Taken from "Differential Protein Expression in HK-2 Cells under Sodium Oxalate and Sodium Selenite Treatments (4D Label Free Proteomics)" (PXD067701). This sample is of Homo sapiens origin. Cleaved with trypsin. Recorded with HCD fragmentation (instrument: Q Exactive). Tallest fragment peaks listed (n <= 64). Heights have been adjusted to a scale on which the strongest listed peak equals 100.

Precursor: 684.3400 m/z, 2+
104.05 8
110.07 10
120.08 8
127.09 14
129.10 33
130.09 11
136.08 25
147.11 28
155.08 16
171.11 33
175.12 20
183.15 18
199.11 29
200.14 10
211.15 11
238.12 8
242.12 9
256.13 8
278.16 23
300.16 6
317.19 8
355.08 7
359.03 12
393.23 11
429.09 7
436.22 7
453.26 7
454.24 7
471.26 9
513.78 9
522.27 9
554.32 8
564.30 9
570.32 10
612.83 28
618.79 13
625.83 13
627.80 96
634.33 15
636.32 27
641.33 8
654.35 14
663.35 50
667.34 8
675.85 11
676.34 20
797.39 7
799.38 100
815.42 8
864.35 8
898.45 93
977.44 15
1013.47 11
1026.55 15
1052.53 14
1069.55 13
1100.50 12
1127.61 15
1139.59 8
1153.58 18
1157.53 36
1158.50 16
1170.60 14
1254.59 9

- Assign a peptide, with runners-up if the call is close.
  LPGSSENEYIMK
Conf.: almost certain, 99%

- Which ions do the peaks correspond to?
  147.11,y1
278.16,y2
554.32,y4
797.39,y6
1013.47,y8
1100.50,y9
1157.53,y10
1254.59,y11
627.80,y11++
211.15,b2
977.44,b9
129.10,y1-H2O
130.09,y1-NH3
618.79,y11-H2O++
183.15,a2
242.12,internal PGS
104.05,M immonium
136.08,Y immonium

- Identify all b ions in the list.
  b2 and b9.